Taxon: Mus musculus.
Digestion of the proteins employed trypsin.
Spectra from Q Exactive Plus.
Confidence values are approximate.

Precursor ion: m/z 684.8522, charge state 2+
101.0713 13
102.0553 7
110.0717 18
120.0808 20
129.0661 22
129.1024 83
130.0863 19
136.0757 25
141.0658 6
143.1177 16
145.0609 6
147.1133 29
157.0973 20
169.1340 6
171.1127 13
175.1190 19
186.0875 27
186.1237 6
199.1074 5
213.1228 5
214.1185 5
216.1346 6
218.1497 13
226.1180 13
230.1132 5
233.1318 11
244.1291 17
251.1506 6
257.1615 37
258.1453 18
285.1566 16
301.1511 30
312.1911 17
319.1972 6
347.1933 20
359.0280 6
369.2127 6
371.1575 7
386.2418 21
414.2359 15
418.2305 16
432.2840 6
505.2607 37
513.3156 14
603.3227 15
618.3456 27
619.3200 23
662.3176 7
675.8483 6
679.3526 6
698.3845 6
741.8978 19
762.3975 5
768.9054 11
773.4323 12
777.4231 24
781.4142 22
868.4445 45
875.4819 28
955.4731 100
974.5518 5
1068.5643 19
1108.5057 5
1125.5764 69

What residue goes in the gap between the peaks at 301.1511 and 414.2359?
With a residue mass of 113.0841, leucine or isoleucine (L/I) matches the gap of 113.0848.

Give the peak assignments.
| m/z | ion |
|---|---|
| 147.1133 | y1+ |
| 347.1933 | y3+ |
| 418.2305 | y4+ |
| 505.2607 | y5+ |
| 618.3456 | y6+ |
| 781.4142 | y7+ |
| 868.4445 | y8+ |
| 955.4731 | y9+ |
| 1068.5643 | y10+ |
| 1125.5764 | y11+ |
| 145.0609 | b2+ |
| 244.1291 | b3+ |
| 301.1511 | b4+ |
| 414.2359 | b5+ |
| 129.1024 | y1-H2O+ |
| 130.0863 | y1-NH3+ |
| 258.1453 | y2-H2O+ |
| 226.1180 | b3-H2O+ |
| 216.1346 | a3+ |
| 386.2418 | a5+ |
| 675.8483 | precursor-H2O++ |
| 143.1177 | GL-CO internal |
| 157.0973 | GV internal |
| 171.1127 | GL internal |
| 214.1185 | GVG internal |
| 230.1132 | SAA internal |
| 102.0553 | imm E |
| 136.0757 | imm Y |

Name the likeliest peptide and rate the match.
{"SGVGLSSYLSAAEK": "99%"}

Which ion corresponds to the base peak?
m/z 955.4731 = y9+; the last 9 residues (SSYLSAAEK), charge 1+.